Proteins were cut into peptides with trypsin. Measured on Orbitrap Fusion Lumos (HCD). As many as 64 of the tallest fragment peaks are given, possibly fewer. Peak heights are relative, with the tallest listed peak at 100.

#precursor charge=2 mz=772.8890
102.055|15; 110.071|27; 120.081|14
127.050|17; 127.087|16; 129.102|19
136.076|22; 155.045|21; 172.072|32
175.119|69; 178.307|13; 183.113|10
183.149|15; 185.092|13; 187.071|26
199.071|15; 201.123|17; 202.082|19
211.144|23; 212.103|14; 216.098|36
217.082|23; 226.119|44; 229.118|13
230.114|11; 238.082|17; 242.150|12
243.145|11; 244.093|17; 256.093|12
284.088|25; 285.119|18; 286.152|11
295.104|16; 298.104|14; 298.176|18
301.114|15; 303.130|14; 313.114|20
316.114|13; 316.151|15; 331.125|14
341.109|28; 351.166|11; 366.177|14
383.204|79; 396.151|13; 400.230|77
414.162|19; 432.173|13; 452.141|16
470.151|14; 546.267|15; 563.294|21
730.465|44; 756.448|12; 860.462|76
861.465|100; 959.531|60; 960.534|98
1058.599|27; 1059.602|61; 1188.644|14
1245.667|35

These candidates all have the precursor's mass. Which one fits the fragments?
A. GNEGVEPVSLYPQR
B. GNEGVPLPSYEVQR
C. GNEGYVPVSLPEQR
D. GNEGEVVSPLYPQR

Answer D: GNEGEVVSPLYPQR.

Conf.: 99%
Peaks accounted for:
y3-NH3+ 383.204
y3+ 400.230
y7+ 860.462
y1+ 175.119
y8+ 959.531
b2+ 172.072
b4-NH3+ 341.109
y9+ 1058.599
b3-NH3+ 284.088
Y immonium 136.076
y4+ 563.294
b2-NH3+ 155.045
int SPL 298.176
E immonium 102.055
b3+ 301.114
y4-NH3+ 546.267
int EGE-H2O 298.104
b5-NH3+ 470.151
int EGE 316.114
y2-NH3+ 286.152